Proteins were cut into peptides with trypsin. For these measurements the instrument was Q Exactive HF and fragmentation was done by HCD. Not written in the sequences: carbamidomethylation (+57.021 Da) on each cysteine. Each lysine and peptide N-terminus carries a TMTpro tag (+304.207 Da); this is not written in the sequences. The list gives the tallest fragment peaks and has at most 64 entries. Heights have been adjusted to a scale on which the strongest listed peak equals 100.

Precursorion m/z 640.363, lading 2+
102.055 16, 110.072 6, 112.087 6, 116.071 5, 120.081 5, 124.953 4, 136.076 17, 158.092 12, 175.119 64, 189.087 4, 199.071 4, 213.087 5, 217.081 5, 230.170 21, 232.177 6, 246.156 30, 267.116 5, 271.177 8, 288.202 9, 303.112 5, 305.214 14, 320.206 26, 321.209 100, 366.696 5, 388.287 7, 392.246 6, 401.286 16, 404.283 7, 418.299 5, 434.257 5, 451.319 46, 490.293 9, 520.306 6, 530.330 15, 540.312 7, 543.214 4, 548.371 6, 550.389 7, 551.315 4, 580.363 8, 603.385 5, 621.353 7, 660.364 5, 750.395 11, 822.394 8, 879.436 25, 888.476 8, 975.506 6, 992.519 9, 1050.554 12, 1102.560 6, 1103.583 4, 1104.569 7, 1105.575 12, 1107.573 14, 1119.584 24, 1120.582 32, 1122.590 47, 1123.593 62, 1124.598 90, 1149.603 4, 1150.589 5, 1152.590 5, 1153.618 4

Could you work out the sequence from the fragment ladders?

Neutral precursor mass: 1278.711 Da, from m/z 640.363 at charge 2+.

y ladder from the C-terminus, baseline water + proton = 19.018:
y1 175.119: +156.101 = R
y2 288.202: +113.083 = L/I
y3 401.286: +113.084 = L/I
y4 530.330: +129.044 = E
y(n) 888.476: +358.146 = a gap, left open
From the last y ion to the whole peptide (MH+): 391.24 = S with the terminal +304.21

Starting from a proton (1.007), the b series reads from the N-terminus:
b1 392.246: +391.239 = S with the terminal +304.21
b(n) 520.306: +128.060 = a mass that would fit Q, or A + G
b(n) 621.353: +101.047 = T
b(n) 750.395: +129.042 = E
b(n) 879.436: +129.041 = E
b(n) 992.519: +113.083 = L/I
End of the b ladder to MH+ - H2O: 269.19 = a mass that would fit L/I + R

Together the steps give S<128.060>TEELLR, with each open stretch written as its mass. L stands for leucine or isoleucine, which have the same mass.

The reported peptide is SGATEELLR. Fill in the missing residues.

GA accounts for the 128.060 gap (calc. 128.059).
Calculated mass 1278.710 Da; observed 1278.711 Da.

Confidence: 99%
Assigned peaks: 175.12 -> y1; 288.20 -> y2; 401.29 -> y3; 530.33 -> y4; 888.48 -> y8; 392.25 -> b1; 520.31 -> b3; 621.35 -> b4; 750.40 -> b5; 879.44 -> b6; 992.52 -> b7; 158.09 -> y1-NH3; 271.18 -> y2-NH3; 102.06 -> immonium E; 112.09 -> immonium R-NH3; 305.21 -> whole tag